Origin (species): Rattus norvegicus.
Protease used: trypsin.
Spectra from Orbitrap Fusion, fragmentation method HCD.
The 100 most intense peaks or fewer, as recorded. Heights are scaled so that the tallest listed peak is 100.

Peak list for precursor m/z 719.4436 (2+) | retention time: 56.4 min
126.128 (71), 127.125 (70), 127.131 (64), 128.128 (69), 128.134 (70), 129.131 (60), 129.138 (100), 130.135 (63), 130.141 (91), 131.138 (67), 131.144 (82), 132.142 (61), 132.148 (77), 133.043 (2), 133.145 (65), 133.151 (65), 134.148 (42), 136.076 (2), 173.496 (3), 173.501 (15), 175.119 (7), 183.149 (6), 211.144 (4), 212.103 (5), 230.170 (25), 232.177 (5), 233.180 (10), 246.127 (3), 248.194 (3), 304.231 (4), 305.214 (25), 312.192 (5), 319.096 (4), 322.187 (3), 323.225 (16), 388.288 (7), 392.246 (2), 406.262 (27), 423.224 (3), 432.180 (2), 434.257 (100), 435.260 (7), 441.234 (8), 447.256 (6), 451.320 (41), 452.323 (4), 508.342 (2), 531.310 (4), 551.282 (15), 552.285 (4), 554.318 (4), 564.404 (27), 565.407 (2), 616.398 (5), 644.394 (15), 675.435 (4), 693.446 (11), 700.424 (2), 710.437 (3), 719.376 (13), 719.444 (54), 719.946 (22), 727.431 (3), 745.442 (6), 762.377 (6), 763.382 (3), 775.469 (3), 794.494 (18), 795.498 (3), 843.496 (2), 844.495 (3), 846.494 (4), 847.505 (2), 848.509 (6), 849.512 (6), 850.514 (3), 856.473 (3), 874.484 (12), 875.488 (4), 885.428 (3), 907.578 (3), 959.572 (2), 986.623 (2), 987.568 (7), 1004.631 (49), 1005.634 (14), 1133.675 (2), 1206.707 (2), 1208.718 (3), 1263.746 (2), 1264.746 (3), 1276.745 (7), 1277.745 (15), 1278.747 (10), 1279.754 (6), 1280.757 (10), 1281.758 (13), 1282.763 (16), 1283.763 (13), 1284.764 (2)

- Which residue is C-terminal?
  Lysine, written K.

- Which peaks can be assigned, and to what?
  - y1+, 451.32
- y2+, 564.40
- y3+, 693.45
- y4+, 794.49
- y5+, 907.58
- y6+, 1004.63
- b1+, 434.26
- b2+, 531.31
- b3+, 644.39
- b4+, 745.44
- b5+, 874.48
- b6+, 987.57
- y3-H2O+, 675.44
- y6-H2O+, 986.62
- b4-H2O+, 727.43
- b5-H2O+, 856.47
- a1+, 406.26
- a3+, 616.40
- a5+, 846.49
- a6+, 959.57
- prec-H2O++, 710.44
- prec++, 719.44
- internal-PL-CO, 183.15
- internal-PL, 211.14
- internal-PLT, 312.19
- internal-PLTE, 441.23
- internal-PLTEL, 554.32
- cleaved tag, 305.21
- reporter ion, 126.13
- reporter ion, 127.13
- reporter ion, 127.13
- reporter ion, 128.13
- reporter ion, 128.13
- reporter ion, 129.13
- reporter ion, 129.14
- reporter ion, 130.14
- reporter ion, 130.14
- reporter ion, 131.14
- reporter ion, 131.14
- reporter ion, 132.14
- reporter ion, 132.15
- reporter ion, 133.15
- reporter ion, 133.15
- reporter ion, 134.15
- b1+ 13C, 435.26
- y1+ 13C, 452.32
- y2+ 13C, 565.41
- prec++ 13C, 719.95
- y4+ 13C, 795.50
- a5+ 13C, 847.51
- b5+ 13C, 875.49
- y6+ 13C, 1005.63

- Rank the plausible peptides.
  (tmtpro)-EPLTELK(tmtpro) (0.98)